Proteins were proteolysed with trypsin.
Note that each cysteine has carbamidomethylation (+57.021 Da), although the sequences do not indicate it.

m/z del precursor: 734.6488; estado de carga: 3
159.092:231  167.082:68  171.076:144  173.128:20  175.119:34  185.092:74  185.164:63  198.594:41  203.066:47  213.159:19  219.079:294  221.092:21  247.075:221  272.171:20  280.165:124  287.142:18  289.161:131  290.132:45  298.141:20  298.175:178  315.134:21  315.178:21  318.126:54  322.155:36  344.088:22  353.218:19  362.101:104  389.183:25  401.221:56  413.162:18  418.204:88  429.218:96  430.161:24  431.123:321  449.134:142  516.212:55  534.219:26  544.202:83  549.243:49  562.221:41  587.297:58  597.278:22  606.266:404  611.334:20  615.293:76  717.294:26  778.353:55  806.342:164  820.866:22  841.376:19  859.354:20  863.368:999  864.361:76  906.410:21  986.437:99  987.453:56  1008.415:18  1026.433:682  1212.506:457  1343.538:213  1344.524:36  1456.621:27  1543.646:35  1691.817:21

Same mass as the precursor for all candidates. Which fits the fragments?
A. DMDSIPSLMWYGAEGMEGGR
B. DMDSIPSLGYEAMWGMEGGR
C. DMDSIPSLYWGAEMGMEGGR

A, i.e. DMDSIPSLMWYGAEGMEGGR.

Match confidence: 99%
Fragment assignments:
159.092  imm(W)
167.082  internal-PS-H2O
175.119  y_1
185.092  internal-PS
203.066  internal-DS
219.079  a_2
221.092  internal-YG
247.075  b_2
280.165  internal-SIP-H2O
289.161  y_3
290.132  internal-MW-CO
298.175  internal-SIP
318.126  internal-MW
344.088  b_3-H2O
362.101  b_3
418.204  y_4
429.218  internal-PSLM
431.123  b_4-H2O
449.134  b_4
534.219  a_5
544.202  b_5-H2O
549.243  y_5
562.221  b_5
606.266  y_6
615.293  internal-PSLMW
717.294  y_7-H2O
778.353  internal-PSLMWY
806.342  y_8
820.866  y_15^2
841.376  b_8-H2O
863.368  y_9
1008.415  y_10-H2O
1026.433  y_10
1212.506  y_11
1343.538  y_12
1456.621  y_13
1543.646  y_14